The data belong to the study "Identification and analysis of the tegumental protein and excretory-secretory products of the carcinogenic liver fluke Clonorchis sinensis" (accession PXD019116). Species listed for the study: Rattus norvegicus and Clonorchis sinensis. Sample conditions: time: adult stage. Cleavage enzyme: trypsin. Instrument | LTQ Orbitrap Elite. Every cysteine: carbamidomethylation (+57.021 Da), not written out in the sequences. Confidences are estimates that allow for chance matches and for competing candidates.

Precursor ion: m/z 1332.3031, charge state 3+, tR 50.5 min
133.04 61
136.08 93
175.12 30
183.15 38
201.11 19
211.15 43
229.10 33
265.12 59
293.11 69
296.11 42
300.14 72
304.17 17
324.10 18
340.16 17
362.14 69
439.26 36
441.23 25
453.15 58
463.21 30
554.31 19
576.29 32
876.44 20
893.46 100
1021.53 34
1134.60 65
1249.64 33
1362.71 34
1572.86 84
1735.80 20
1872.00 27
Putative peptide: YECYPMAYLMEQAGGSASNGEIPILDIQPQNIHER
Probability correct: 90%
Mods: only the fixed ones | Mass error: +13.5 ppm | Backbone bonds with an ion: 13 of 34 | Protein match: Fructose-1,6-bisphosphatase (CSKR_102723, A0A8T1LTZ9) | Taxon: Clonorchis sinensis
Matched peaks: y7 (893.46); Y immonium (136.08); y13 (1572.86); internal PMA (300.14); b2 (293.11); y9 (1134.60); C(cam) immonium (133.04); a2 (265.12); b3 (453.15); internal IP (211.15); internal CY-CO (296.11); internal IP-CO (183.15); y8 (1021.53); y11 (1362.71); y10 (1249.64); internal PM (229.10); internal PMAYL (576.29); y1 (175.12); internal YPMA (463.21); y16 (1872.00); y3 (441.23); y7-NH3 (876.44); y4 (554.31); internal PM-CO (201.11); internal CY (324.10); internal PQN (340.16); y2 (304.17)